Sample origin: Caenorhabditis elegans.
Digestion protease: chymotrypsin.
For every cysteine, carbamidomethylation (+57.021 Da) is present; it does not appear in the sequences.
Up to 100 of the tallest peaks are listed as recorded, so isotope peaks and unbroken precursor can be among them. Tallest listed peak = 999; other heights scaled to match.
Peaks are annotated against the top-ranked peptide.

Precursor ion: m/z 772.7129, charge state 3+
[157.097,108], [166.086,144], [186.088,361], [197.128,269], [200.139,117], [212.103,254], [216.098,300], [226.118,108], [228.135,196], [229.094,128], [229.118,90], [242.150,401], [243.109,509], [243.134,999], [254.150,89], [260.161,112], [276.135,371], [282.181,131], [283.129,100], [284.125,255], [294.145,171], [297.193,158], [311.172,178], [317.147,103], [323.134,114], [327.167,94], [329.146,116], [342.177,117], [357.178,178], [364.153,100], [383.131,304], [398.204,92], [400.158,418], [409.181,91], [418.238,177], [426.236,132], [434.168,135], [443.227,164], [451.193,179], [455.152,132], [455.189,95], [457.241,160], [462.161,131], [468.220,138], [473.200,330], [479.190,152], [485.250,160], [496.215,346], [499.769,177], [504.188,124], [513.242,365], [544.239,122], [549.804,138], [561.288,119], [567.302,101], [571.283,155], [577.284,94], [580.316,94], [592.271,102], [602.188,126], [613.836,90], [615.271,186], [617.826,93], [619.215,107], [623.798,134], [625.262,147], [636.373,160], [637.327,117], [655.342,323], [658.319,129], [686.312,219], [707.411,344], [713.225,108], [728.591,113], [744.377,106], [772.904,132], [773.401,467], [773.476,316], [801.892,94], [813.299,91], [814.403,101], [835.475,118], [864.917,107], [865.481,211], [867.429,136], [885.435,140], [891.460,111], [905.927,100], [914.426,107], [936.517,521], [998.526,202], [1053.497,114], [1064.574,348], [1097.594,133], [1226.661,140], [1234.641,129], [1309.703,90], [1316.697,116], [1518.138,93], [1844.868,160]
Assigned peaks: 260.161 is y2 +QL, 473.200 is b4, 544.239 is b5 +A, 615.271 is b6 +A, 686.312 is b7 +A, 814.403 is b8 +K, 885.435 is b9 +A, 443.227 is b9(2+), 998.526 is b10 +I, 499.769 is b10(2+), 1097.594 is b11 +V, 864.917 is b16(2+), 242.150 is y2-H2O, 243.134 is y2-NH3, 357.178 is y4-NH3, 571.283 is y6-NH3, 455.189 is b4-H2O, 867.429 is b9-H2O, 658.319 is a7, 243.109 is internal-GGQ, 329.146 is internal-DAAA, 342.177 is internal-VGGQ, 504.188 is internal-QM(ox)NN
Top hit: DNKDAAAKAIVQM(ox)NNQDVGGQL (confidence 90%)
Theoretical neutral mass: 2315.1176 Da | Error: -0.3 ppm | Bonds covered: 10 of 21 | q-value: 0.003 | From protein: Cytotoxic granule-associated RNA binding protein tiar-1 (tiar-1, Q95QV8) | Species: Caenorhabditis elegans | Neutral mass: 2315.117 Da | Order taken from the database: D1-D4, Q12-Q16, D17-G20, Q21-L22